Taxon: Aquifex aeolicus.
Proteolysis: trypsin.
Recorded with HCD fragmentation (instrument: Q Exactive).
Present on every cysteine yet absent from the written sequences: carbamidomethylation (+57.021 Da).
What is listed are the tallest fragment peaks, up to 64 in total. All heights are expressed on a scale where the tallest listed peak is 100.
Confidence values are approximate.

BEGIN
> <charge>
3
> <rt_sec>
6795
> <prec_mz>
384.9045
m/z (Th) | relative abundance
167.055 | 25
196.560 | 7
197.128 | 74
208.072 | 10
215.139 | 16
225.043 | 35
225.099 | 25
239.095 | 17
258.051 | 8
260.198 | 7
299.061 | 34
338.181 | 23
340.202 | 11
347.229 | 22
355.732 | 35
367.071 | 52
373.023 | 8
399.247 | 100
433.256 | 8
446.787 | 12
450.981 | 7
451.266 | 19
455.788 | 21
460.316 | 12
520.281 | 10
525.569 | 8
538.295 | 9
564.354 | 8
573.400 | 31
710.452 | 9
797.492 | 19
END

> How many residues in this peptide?
10 residues in total.

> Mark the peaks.
260.198 -> y2 +IK; 347.229 -> y3 +S; 460.316 -> y4 +L; 573.400 -> y5 +L; 710.452 -> y6 +H; 355.732 -> y6++; 797.492 -> y7 +S; 399.247 -> y7++; 455.788 -> y8++ +L; 446.787 -> y8-H2O++; 215.139 -> a2; 225.099 -> internal-SH; 338.181 -> internal-LSH; 451.266 -> internal-LLSH

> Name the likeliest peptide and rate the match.
ELLSHLLSIK - secure

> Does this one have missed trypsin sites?
No site was missed.